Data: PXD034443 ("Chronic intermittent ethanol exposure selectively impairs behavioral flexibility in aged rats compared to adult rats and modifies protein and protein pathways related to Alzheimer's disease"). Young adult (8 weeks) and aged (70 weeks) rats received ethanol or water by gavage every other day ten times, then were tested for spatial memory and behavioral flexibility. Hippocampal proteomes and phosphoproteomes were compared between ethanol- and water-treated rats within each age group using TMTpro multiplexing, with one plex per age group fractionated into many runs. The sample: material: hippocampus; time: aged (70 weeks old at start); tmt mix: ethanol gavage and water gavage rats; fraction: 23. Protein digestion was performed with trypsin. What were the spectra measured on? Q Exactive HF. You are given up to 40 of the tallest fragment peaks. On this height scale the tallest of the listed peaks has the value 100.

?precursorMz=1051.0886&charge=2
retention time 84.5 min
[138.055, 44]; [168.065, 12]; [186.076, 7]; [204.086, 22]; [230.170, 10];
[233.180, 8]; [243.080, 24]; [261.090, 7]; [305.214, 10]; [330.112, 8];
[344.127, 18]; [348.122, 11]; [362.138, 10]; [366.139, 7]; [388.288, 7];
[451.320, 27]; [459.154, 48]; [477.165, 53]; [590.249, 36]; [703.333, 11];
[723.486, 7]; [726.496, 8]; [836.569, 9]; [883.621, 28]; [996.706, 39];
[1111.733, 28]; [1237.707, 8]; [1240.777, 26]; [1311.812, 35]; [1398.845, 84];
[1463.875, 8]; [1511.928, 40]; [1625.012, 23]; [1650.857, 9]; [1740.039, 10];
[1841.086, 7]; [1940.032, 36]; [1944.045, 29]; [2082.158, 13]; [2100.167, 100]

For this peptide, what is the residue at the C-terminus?
The residue is lysine (K).

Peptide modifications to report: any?
Modified: yes (acetylation on the N-terminus, a TMTpro tag on K12 and a TMTpro tag on K13).

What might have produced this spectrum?
(+42.01)-SMTDLLSAEDIK(+304.21)K(+304.21) - 99%

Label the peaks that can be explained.
y1 (451.320), y2 (883.621), y3 (996.706), y4 (1111.733), y5 (1240.777), y6 (1311.812), y7 (1398.845), y8 (1511.928), y9 (1625.012), y10 (1740.039), y11 (1841.086), b2 (261.090), b3 (362.138), b4 (477.165), b5 (590.249), b6 (703.333), b12 (1650.857), b2-H2O (243.080), b3-H2O (344.127), b4-H2O (459.154), internal-MTD-H2O (330.112), internal-MTD (348.122), whole tag (305.214)

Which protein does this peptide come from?
Parvalbumin alpha (Pvalb, P02625), residues 2 to 14.

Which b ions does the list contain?
b2, b3, b4, b5, b6 and b12.

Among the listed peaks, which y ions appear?
y1, y2, y3, y4, y5, y6, y7, y8, y9, y10 and y11.